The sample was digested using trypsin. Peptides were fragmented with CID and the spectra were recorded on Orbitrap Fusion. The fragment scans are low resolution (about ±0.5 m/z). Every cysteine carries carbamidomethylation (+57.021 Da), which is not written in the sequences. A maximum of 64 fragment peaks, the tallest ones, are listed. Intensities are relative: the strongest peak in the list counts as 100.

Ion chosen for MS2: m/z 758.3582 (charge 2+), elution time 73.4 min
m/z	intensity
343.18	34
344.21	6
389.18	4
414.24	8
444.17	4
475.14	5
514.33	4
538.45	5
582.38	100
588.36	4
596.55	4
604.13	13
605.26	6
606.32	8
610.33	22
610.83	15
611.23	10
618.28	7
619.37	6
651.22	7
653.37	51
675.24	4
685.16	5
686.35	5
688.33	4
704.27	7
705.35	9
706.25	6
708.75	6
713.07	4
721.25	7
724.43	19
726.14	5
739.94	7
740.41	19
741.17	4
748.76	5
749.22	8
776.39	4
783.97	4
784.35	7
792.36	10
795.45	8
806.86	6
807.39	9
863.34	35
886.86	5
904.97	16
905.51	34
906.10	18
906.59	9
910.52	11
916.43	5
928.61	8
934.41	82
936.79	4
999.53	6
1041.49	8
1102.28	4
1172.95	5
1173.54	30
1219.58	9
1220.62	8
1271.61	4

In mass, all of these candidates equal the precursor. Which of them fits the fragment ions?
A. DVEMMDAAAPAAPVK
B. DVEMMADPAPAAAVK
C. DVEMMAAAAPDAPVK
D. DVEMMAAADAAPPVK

A (DVEMMDAAAPAAPVK).

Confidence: 99%
Matched peaks:
- 343.18: y3
- 414.24: y4
- 475.14: b4
- 582.38: y6
- 588.36: b5-H2O
- 606.32: b5
- 653.37: y7
- 704.27: b6-NH3
- 721.25: b6
- 724.43: y8
- 749.22: precursor-H2O++
- 792.36: b7
- 795.45: y9
- 863.34: b8
- 910.52: y10
- 916.43: b9-H2O
- 934.41: b9
- 1041.49: y11
- 1173.54: b12